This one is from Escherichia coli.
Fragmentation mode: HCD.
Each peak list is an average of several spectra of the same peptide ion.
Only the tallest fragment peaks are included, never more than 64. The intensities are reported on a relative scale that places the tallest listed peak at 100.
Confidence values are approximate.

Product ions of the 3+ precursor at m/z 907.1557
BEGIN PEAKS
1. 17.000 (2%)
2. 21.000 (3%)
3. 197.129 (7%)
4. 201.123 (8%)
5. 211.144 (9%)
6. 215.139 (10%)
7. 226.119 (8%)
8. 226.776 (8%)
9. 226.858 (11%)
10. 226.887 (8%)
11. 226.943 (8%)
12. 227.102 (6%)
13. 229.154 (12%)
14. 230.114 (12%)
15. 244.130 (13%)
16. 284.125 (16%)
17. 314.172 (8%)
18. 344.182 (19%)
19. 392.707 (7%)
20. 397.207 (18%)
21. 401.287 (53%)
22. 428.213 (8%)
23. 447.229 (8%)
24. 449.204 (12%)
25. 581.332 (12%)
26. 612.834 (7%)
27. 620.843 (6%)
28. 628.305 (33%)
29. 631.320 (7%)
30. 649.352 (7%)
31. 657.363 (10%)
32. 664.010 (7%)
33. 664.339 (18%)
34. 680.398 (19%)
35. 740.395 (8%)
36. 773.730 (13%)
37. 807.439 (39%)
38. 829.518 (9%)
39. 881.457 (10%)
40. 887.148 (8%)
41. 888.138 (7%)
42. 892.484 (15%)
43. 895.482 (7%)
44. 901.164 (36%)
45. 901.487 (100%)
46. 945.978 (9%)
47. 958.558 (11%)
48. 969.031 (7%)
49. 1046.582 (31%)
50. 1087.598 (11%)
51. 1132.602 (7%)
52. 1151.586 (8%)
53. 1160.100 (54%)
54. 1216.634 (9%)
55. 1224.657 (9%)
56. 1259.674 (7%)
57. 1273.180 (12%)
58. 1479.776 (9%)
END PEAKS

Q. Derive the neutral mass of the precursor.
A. Applying (m/z − 1.00728) × 3 yields 2718.445 Da.

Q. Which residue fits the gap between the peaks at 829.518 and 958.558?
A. Subtraction gives 129.040, which matches the residue mass of glutamate (E) (129.043).

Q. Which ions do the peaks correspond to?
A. 197.13 -> internal-IT-H2O | 215.14 -> internal-IT | 392.71 -> b7++ | 401.29 -> y3 | 612.83 -> y10++ | 620.84 -> b11++ | 628.31 -> b6 | 649.35 -> b12++ | 740.40 -> y13++ | 807.44 -> y21+++ | 829.52 -> y7 | 881.46 -> b8 | 901.49 -> prec-NH3+++ | 945.98 -> b17++ | 958.56 -> y8 | 1046.58 -> y18++ | 1087.60 -> y9 | 1132.60 -> y20++ | 1151.59 -> b21-NH3++ | 1160.10 -> b21++ | 1216.63 -> b22++ | 1224.66 -> y10 | 1273.18 -> b23++ | 1479.78 -> y13

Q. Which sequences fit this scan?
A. IADRGDRPFVLGPTHEEVITDLIR
Conf.: 0.99